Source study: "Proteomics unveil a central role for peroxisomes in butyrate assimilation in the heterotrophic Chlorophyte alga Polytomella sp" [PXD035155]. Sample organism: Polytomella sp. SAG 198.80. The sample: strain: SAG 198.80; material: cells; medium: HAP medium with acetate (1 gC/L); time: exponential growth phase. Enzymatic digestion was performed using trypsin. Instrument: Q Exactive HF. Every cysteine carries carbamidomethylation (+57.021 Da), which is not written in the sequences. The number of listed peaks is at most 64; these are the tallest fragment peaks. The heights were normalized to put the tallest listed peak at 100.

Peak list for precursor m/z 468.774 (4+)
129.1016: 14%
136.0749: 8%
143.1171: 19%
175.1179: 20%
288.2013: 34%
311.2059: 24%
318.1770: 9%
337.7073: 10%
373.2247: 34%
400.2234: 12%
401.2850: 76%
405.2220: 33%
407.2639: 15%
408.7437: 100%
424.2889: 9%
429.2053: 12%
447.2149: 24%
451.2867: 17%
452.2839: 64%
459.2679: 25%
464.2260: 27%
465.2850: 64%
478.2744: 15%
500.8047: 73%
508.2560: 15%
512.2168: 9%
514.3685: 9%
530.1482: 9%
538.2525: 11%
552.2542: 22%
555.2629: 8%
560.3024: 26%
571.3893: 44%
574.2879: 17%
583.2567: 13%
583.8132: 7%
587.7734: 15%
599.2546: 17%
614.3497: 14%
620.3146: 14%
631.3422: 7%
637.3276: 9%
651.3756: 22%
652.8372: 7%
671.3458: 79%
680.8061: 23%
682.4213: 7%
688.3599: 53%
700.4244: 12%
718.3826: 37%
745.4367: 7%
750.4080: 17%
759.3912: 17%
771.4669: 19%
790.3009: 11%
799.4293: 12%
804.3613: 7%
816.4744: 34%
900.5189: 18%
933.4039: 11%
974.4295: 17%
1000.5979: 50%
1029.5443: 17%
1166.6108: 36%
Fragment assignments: 318.1770: y3 +GNK; 447.2149: y4 +E; 560.3024: y5 +I; 631.3422: y6 +A; 688.3599: y7 +G; 759.3912: y8 +A; 337.7073: b6 2+; 745.4367: b7 +A; 373.2247: b7 2+; 816.4744: b8 +A; 408.7437: b8 2+; 465.2850: b9 2+ +L; 1000.5979: b10 +A; 500.8047: b10 2+; 129.1016: y1-H2O; 429.2053: y4-H2O; 400.2234: b8-NH3 2+
Peptide call: LVRPHAAALAIAGAIEGNK 99%
Modifications: none | Formula: C83H142N26O23 | Calculated mass: 1871.0741 Da | Explained intensity: 36% | Backbone bonds with an ion: 11 of 18 | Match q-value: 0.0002 | Measured neutral mass: 1871.067 Da | Order not shown by the fragments: L1-A6, G17-K19